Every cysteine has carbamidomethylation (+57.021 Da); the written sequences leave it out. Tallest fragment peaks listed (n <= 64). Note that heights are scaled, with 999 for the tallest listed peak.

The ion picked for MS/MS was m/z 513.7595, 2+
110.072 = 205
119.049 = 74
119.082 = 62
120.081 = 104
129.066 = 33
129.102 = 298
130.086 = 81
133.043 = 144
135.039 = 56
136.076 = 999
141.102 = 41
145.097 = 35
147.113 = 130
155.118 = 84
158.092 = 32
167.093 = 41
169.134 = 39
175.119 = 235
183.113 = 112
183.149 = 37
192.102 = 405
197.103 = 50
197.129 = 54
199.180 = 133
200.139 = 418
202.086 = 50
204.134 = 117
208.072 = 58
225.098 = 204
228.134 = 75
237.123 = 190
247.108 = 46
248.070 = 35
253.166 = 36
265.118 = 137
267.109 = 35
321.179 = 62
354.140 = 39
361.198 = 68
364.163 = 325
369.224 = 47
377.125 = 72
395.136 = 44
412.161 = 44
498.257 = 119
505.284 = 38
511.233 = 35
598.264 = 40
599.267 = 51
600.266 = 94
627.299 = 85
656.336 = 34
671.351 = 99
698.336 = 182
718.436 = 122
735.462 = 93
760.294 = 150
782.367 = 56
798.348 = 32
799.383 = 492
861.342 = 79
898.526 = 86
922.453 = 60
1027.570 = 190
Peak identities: {"175.119": "y1 +R", "361.198": "y2 +W", "498.257": "y3 +H", "627.299": "y4 +E", "698.336": "y5 +A", "799.383": "y6 +T", "228.134": "b2 +NL", "158.092": "y1-NH3", "200.139": "a2", "110.072": "immonium H"}
Leading candidate: NLTAEHWR
Probability correct: 0.99
Runners-up: none found
PTMs: none; Molecular formula: C45H67N15O13; Calculated monoisotopic mass: 1025.5043 Da; Error: +0.2 ppm; Share of listed intensity explained: 25%; Bond coverage: 6 of 7; Residues whose order the peaks leave open: N1-L2

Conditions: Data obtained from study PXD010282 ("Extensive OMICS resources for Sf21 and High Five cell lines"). The study covers Spodoptera frugiperda and Trichoplusia ni. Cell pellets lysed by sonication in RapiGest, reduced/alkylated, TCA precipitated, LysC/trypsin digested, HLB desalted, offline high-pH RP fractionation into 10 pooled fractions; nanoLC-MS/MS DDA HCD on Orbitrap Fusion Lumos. Protease for the digest: trypsin. Multiply charged fragments may be listed at their singly charged m/z, since the data were charge-deconvoluted.